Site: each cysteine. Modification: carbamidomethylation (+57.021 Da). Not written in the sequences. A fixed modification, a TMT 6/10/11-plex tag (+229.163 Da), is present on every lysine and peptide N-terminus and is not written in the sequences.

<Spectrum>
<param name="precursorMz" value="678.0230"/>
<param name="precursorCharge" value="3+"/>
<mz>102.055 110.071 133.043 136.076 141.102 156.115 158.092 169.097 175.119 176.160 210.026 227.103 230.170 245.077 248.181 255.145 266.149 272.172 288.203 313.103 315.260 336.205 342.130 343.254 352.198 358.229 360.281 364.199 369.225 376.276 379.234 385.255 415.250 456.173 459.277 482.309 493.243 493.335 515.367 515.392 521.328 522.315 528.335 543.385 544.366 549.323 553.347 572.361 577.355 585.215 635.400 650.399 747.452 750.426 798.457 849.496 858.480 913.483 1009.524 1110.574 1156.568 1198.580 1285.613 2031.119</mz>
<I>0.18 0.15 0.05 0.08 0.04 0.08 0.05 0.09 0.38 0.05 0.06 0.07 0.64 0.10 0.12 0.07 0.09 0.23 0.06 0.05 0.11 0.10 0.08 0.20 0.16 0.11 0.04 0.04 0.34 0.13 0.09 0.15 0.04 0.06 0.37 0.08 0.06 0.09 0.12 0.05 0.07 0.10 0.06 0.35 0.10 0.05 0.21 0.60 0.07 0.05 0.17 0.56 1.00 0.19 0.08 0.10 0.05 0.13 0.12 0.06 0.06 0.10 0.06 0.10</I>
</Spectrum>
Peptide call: QTLPEDNEEPPALPPR (prob. 0.99)
PTMs: only the fixed ones | Calculated mass: 2031.0476 Da | Bond coverage: 13 of 15 | Protein match: Hematopoietic lineage cell-specific protein (HCLS1, P14317) | Location: 332-347 | Precursor neutral mass: 2031.047 Da
Marked peaks: 175.12: y1, 272.17: y2, 369.23: y3, 482.31: y4, 553.35: y5, 650.40: y6, 747.45: y7, 358.23: b1, 459.28: b2, 572.36: b3, 798.46: b5, 913.48: b6, 1156.57: b8, 1285.61: b9, 158.09: y1-17, 255.15: y2-17, 352.20: y3-17, 858.48: y8-18, 1009.52: b7-18, 544.37: a3, 141.10: internal-PA-28, 169.10: internal-PA, 227.10: internal-PE, 245.08: internal-ED, 266.15: internal-PPA, 342.13: internal-PED, 379.23: internal-PPAL, 456.17: internal-PEDN, 585.22: internal-PEDNE, 102.06: imm. E, 230.17: cleaved tag

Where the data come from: Species: Homo sapiens. Experimental condition: material: esophageal biopsy; multiplexed: Barrett's esophagus, paired adjacent normal and non-Barrett's control biopsies. Proteolysis: trypsin. The mass spectrometer used for acquisition was Q Exactive HF-X. Peaks come from MaxQuant's processed lists, in which most multiply charged fragments are given as 1+.